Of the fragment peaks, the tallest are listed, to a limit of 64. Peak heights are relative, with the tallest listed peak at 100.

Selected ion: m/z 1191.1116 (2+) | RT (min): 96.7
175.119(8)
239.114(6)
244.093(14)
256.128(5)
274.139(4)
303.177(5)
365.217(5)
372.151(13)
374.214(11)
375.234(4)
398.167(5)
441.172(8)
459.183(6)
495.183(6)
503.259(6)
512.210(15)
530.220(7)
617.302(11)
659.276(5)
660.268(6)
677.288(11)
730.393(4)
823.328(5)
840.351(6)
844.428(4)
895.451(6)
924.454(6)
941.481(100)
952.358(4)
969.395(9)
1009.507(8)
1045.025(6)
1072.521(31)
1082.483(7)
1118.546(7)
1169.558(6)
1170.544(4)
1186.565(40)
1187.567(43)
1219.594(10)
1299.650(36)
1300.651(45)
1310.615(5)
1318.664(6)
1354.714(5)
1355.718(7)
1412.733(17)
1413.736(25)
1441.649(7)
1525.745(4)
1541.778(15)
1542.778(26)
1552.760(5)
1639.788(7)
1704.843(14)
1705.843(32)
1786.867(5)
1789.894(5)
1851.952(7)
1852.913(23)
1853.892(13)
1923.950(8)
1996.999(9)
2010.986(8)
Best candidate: THLTELQRFLDTAFDLDAFK [0.60]; else ENIQHFQAEEEANLLRRQR [0.05]
More than one peptide fits the precursor and some of the fragments.
Precursor neutral mass: 2380.209 Da
Labelled peaks (top candidate): b2+ 239.114; y3+ 365.217; y9-H2O+ 1009.507; b11+ 1354.714; b11+ iso1 1355.718; y13-NH3+ 1541.778; y13-NH3+ iso1 1542.778

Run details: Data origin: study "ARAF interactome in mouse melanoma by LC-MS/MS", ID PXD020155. organism=Mus musculus. Sample conditions: strain: NRAS-mutated mouse melanoma cells; material: cultured melanoma cells; medium: HAM F-12 with 10% fetal bovine serum; extract: anti-ARAF immunoprecipitation, on-bead tryptic digest. Digestion: trypsin. Which instrument and fragmentation? Q Exactive HF-X and HCD.